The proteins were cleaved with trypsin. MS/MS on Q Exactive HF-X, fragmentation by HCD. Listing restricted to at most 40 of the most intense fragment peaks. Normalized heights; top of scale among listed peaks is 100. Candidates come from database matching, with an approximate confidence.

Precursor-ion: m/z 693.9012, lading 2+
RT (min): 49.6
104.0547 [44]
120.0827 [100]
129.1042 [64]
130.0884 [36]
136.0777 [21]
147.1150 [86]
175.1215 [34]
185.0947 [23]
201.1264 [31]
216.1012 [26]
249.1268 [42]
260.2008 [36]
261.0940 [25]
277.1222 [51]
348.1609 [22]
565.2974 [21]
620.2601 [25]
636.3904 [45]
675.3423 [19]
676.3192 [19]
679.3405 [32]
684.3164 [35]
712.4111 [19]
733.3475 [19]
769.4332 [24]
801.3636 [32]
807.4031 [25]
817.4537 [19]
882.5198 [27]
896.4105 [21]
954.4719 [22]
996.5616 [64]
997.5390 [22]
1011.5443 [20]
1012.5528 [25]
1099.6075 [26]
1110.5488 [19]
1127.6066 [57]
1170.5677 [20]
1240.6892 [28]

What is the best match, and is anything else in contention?
DRVIVEGINMIK
Match confidence: very likely

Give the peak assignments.
147.1150 = y1, 260.2008 = y2, 636.3904 = y11(2+), 712.4111 = b6, 769.4332 = b7, 882.5198 = b8, 996.5616 = b9, 1127.6066 = b10, 1240.6892 = b11, 129.1042 = y1-H2O, 130.0884 = y1-NH3, 1099.6075 = a10, 104.0547 = Imm-M
Another precursor seems to contribute: FELTYIGEDGDK/2 at m/z 693.84, with 277.1222 = b2, 620.2601 = y6, 733.3475 = y7, 896.4105 = y8, 1110.5488 = y10